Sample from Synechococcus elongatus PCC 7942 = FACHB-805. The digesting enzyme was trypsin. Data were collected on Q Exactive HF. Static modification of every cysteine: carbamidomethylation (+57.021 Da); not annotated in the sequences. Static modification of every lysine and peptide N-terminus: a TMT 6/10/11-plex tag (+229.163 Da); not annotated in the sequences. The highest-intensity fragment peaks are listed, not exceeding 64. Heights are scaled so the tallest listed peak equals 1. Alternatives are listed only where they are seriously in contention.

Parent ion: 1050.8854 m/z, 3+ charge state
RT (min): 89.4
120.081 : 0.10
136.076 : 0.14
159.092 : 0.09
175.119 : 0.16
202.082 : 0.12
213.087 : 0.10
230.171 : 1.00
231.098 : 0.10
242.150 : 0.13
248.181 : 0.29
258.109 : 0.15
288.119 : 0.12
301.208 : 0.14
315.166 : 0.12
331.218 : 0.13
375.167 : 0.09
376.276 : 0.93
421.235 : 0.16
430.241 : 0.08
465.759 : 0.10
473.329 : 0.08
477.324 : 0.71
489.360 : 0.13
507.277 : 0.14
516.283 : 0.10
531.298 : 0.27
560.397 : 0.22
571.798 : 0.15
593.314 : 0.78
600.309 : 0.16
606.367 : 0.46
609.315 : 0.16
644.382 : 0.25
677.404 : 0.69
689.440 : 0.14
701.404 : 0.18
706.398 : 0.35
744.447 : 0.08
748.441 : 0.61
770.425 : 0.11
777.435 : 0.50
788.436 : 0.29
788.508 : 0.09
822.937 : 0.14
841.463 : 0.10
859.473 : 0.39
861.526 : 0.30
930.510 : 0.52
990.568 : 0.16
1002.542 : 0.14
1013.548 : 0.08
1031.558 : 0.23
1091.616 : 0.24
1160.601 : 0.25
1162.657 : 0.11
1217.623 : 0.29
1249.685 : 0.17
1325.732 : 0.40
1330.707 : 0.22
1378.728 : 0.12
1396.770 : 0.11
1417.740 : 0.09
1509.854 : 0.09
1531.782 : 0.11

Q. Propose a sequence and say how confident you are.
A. {"ATELGSAATEGLSNLQESATELAAETK": "confident"}

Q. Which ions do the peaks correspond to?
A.
- y1, 376.276
- y2, 477.324
- y3, 606.367
- y4, 677.404
- y5, 748.441
- y6, 861.526
- y7, 990.568
- y8, 1091.616
- y9, 1162.657
- y10, 1249.685
- y11, 1378.728
- b1, 301.208
- b3, 531.298
- b4, 644.382
- b5, 701.404
- b6, 788.436
- b7, 859.473
- b8, 930.510
- b9, 1031.558
- b10, 1160.601
- b11, 1217.623
- b12, 1330.707
- b13, 1417.740
- b14, 1531.782
- b6-18, 770.425
- b7-18, 841.463
- b9-18, 1013.548
- SN internal, 202.082
- TE-18 internal, 213.087
- TE internal, 231.098
- LQ internal, 242.150
- QE internal, 258.109
- TEG internal, 288.119
- LSN internal, 315.166
- tag ion, 230.171